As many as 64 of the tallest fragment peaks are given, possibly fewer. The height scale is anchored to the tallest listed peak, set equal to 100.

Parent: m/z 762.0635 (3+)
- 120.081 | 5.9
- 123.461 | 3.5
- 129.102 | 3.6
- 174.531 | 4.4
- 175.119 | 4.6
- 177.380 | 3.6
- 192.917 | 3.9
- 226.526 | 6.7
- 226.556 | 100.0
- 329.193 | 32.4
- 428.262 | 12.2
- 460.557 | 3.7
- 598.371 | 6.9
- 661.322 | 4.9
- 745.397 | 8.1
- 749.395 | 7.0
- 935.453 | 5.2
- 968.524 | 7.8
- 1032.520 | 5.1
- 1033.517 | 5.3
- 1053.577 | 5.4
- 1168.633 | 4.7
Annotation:
m/z 120.081: immonium F
m/z 175.119: y1
m/z 329.193: y3
m/z 428.262: y4
m/z 598.371: y6
m/z 745.397: y7
m/z 749.395: b8
m/z 1032.520: y10
m/z 1033.517: y10 13C
m/z 1168.633: y12-CH4SO
Candidates:
1. QGPNPLAAFGVSIGTEM(+15.99)AVVPGR: fairly confident
PTMs: oxidation on M17
Elemental formula: C100H162N28O31S
Monoisotopic mass: 2283.1682 Da
Precursor mass error: +0.2 ppm
Bond coverage: 7 of 22
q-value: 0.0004
Residues whose order the peaks leave open: Q1-A8, F9-I13, G14-E16, A18-V19, P21-G22

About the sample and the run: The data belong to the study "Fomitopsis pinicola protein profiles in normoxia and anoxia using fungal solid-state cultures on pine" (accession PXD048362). The sample material stems from Fomitopsis pinicola. The digesting enzyme was trypsin. Data were collected on Orbitrap Exploris 480.